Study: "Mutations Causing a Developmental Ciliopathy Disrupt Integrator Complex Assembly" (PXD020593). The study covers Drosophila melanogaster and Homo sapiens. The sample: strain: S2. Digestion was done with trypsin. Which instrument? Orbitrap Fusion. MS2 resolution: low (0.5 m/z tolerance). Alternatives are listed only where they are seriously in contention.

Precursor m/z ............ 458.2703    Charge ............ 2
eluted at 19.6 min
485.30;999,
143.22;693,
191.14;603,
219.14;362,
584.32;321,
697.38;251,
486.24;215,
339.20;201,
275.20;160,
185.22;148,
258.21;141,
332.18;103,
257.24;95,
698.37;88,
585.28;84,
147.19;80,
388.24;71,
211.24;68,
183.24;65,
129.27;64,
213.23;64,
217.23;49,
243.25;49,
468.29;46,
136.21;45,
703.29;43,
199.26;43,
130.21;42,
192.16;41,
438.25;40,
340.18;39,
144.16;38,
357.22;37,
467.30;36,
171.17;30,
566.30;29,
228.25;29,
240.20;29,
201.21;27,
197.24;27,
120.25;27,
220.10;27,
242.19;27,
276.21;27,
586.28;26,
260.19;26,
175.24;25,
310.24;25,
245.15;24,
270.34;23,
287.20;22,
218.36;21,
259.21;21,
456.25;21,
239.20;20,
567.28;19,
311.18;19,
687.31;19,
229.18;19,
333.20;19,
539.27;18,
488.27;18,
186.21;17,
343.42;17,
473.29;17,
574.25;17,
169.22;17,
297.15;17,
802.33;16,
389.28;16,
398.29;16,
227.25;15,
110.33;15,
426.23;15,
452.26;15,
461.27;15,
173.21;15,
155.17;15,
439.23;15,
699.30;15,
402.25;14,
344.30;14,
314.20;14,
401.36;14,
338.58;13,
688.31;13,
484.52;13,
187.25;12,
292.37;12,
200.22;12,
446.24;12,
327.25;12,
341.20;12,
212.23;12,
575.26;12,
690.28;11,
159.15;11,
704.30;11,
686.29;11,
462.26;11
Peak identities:
* 147.19 = y1+
* 275.20 = y2+
* 388.24 = y3+
* 485.30 = y4+
* 584.32 = y5+
* 697.38 = y6+
* 219.14 = b2+
* 332.18 = b3+
* 257.24 = y2-H2O+
* 258.21 = y2-NH3+
* 467.30 = y4-H2O+
* 468.29 = y4-NH3+
* 201.21 = b2-H2O+
* 191.14 = a2+
* 389.28 = y3+ 13C
* 486.24 = y4+ 13C
* 585.28 = y5+ 13C
* 698.37 = y6+ 13C
Candidates: {"SMIVPLQK": "near certain"}
Molecular formula: C41H74N10O11S | Precursor mass error: +0.1 ppm | Backbone bonds with an ion: 6 of 7 | Species: Drosophila melanogaster | Measured neutral mass: 914.526 Da